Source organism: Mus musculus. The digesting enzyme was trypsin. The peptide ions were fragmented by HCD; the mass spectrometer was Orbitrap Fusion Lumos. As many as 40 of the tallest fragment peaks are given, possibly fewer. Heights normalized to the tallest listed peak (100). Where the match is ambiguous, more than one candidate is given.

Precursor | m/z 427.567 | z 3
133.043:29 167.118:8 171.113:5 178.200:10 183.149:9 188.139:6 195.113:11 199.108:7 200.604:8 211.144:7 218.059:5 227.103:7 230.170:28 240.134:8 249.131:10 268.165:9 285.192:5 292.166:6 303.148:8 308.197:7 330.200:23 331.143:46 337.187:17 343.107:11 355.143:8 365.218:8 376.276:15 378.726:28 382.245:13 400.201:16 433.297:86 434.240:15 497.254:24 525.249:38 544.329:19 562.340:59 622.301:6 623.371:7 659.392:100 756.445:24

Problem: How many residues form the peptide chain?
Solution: 10 amino acid residues.

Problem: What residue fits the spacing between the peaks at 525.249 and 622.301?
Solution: The gap equals 97.052 and corresponds to proline (P), which has a residue mass of 97.053.

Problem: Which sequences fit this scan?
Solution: LGC[Carbamidomethyl]PPPPEGK[TMT6plex]
How sure: confident, 99%

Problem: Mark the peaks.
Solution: 376.276 [y1], 433.297 [y2], 562.340 [y3], 659.392 [y4], 330.200 [y4²⁺], 756.445 [y5], 378.726 [y5²⁺], 171.113 [b2], 331.143 [b3], 525.249 [b5], 622.301 [b6], 544.329 [y3-H2O], 303.148 [a3], 497.254 [a5], 167.118 [int PP-CO], 195.113 [int PP], 199.108 [int PE-CO], 218.059 [int GC[Carbamidomethyl]], 227.103 [int PE], 292.166 [int PPP], 355.143 [int C[Carbamidomethyl]PP], 133.043 [Imm-C(cam)], 230.170 [cleaved tag]

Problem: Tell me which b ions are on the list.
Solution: b2, b3, b5 and b6.

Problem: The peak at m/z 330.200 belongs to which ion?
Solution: m/z 330.200 is labelled y4²⁺, which refers to the last 4 residues (PEGK), charge 2+.